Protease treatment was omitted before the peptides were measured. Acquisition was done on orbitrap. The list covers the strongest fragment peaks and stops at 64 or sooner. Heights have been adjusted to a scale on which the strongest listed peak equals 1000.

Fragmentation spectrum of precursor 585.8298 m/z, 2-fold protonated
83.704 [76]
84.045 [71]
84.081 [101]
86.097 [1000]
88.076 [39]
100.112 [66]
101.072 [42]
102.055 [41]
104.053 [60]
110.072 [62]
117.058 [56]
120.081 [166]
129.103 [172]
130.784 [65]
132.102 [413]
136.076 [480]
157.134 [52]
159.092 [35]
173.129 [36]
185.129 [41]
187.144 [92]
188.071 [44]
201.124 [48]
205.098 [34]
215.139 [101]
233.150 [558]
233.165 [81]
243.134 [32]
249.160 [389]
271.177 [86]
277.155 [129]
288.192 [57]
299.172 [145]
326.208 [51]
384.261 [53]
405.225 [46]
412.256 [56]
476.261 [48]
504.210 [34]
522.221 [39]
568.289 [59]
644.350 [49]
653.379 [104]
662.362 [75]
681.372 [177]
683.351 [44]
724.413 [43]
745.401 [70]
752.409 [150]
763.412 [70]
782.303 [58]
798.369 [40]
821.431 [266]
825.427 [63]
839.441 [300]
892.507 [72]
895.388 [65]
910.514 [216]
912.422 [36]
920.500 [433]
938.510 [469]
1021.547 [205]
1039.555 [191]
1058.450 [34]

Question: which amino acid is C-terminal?
It is leucine or isoleucine (L/I).

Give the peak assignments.
132.102: y1 +L
233.150: y2 +T
277.155: b2 +YL
568.289: b5 +GPH
681.372: b6 +I
752.409: b7 +A
839.441: b8 +S
938.510: b9 +V
1039.555: b10 +T
215.139: y2-H2O
821.431: b8-H2O
920.500: b9-H2O
1021.547: b10-H2O
249.160: a2
653.379: a6
724.413: a7
910.514: a9
157.134: int(IA-CO)
173.129: int(VT-CO)
185.129: int(IA)
201.124: int(VT)
405.225: int(LGPH)
86.097: immonium L/I
110.072: immonium H
136.076: immonium Y

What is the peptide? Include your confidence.
YLGPHIASVTL (0.99)

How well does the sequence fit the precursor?
Calc. m/z 585.8295, error +0.5 ppm.

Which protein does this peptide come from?
Vacuole membrane protein 1 (VMP1, Q96GC9), residues 137 to 147.